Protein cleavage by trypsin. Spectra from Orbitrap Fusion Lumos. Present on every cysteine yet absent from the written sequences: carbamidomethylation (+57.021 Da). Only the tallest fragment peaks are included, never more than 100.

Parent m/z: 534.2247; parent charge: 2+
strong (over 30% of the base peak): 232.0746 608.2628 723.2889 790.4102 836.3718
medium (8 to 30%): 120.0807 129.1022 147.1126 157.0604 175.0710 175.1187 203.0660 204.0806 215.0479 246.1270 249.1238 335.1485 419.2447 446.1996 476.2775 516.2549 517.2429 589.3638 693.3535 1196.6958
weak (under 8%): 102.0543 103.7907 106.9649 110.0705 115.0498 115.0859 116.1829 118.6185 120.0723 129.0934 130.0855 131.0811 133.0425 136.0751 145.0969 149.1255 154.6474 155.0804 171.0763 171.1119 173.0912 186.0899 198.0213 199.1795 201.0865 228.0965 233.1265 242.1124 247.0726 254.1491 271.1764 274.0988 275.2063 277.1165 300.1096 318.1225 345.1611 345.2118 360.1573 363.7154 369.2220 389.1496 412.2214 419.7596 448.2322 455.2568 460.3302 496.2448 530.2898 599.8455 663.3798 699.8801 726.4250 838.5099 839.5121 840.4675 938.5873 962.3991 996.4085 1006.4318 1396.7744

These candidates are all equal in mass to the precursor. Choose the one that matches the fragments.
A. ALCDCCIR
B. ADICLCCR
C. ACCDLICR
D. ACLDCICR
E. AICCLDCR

D = ACLDCICR.

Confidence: near certain
What each peak is:
* 133.0425 = immonium C(cam)
* 175.1187 = y1
* 204.0806 = a2
* 232.0746 = b2
* 318.1225 = y2-NH3
* 335.1485 = y2
* 345.1611 = b3
* 389.1496 = CLD internal
* 448.2322 = y3
* 608.2628 = y4
* 723.2889 = y5
* 836.3718 = y6
* 996.4085 = y7